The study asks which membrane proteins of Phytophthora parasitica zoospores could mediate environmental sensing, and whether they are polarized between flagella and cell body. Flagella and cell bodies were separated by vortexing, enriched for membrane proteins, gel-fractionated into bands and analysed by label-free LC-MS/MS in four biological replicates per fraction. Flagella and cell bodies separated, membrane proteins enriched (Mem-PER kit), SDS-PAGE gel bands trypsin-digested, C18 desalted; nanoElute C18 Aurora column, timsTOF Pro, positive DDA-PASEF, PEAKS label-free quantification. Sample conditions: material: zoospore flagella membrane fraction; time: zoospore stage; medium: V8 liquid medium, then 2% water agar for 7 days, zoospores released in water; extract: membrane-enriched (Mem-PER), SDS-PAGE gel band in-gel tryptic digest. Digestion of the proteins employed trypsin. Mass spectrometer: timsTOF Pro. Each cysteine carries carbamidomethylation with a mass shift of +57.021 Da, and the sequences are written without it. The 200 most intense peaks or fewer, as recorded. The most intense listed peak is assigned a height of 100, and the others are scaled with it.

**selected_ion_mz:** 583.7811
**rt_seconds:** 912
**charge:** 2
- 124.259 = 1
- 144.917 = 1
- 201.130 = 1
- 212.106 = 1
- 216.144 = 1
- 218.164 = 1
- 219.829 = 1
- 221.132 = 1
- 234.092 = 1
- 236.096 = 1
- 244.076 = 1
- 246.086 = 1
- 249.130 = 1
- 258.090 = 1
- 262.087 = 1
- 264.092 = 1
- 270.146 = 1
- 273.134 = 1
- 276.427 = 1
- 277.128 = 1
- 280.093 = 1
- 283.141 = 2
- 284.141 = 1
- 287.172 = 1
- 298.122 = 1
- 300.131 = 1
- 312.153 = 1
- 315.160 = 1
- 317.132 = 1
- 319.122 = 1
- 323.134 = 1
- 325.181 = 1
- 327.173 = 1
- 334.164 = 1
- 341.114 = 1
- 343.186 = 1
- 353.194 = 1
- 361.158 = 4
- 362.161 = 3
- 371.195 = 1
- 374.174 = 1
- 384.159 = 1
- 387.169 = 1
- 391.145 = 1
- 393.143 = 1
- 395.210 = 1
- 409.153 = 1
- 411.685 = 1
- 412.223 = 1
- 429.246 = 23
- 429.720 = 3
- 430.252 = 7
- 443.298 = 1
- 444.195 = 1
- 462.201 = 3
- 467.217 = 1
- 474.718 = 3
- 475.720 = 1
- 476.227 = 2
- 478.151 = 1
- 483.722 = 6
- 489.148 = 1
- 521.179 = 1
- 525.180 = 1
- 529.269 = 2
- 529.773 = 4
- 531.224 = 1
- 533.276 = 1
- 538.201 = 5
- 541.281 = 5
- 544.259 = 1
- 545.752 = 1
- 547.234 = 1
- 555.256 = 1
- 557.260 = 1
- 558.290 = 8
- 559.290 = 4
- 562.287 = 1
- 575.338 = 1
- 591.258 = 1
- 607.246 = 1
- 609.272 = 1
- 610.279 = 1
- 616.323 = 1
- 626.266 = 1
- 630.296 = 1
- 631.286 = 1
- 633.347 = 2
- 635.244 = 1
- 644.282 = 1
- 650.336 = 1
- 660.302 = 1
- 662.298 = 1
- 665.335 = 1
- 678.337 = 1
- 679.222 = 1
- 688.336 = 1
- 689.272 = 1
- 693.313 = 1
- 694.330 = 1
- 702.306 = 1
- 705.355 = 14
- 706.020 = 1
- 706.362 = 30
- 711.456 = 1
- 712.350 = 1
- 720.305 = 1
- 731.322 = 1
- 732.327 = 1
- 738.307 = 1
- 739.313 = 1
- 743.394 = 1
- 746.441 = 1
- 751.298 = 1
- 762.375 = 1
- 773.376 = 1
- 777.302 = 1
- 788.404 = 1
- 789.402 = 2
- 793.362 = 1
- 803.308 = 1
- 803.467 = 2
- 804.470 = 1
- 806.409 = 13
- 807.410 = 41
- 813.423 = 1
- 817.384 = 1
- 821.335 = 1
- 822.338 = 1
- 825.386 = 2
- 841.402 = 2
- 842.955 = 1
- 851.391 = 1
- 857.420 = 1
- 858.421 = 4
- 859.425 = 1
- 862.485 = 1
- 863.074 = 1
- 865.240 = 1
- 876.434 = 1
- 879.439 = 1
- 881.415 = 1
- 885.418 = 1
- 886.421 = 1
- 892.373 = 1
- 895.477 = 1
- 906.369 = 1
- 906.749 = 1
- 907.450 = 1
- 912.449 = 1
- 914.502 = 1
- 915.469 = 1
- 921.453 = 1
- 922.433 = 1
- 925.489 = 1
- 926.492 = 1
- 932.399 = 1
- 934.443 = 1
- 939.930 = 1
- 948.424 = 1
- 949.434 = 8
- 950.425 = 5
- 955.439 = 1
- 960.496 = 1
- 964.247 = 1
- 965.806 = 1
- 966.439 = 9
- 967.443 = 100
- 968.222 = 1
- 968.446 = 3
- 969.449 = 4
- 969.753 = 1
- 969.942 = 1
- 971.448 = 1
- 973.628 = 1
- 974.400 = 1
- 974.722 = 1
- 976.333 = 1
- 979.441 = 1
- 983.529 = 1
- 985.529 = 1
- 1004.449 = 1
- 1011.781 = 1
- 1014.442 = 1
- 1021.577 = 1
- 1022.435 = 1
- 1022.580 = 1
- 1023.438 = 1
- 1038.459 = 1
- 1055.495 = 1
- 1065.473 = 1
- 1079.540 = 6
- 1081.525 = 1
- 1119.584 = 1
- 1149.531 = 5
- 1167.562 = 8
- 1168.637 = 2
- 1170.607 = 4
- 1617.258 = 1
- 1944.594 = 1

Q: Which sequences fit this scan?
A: SICTFEPNAK
Posterior probability: 99%

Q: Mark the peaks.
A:
- 283.14: int(PNA)
- 361.16: b(3)
- 374.17: int(FEP)
- 391.15: int(CTF-H2O)
- 409.15: int(CTF)
- 412.22: y(4)-NH3
- 429.25: y(4)
- 430.25: y(4) iso1
- 444.20: b(4)-H2O
- 462.20: b(4)
- 474.72: y(8)-H2O 2+
- 483.72: y(8) 2+
- 538.20: int(CTFE)
- 558.29: y(5)
- 559.29: y(5) iso1
- 591.26: b(5)-H2O
- 609.27: b(5)
- 688.34: y(6)-NH3
- 705.36: y(6)
- 720.31: b(6)-H2O
- 738.31: b(6)
- 788.40: y(7)-H2O
- 806.41: y(7)
- 932.40: b(8)-NH3
- 948.42: y(8)-H2O
- 966.44: y(8)
- 1079.54: y(9)

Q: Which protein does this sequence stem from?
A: H-or Na-translocating F-type (AM587_10006155, A0A0W8C574), residues 145 to 154; the same sequence is also encoded elsewhere (other genes: 2).

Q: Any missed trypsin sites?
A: No missed cleavages.

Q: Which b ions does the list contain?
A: b3, b4, b5 and b6.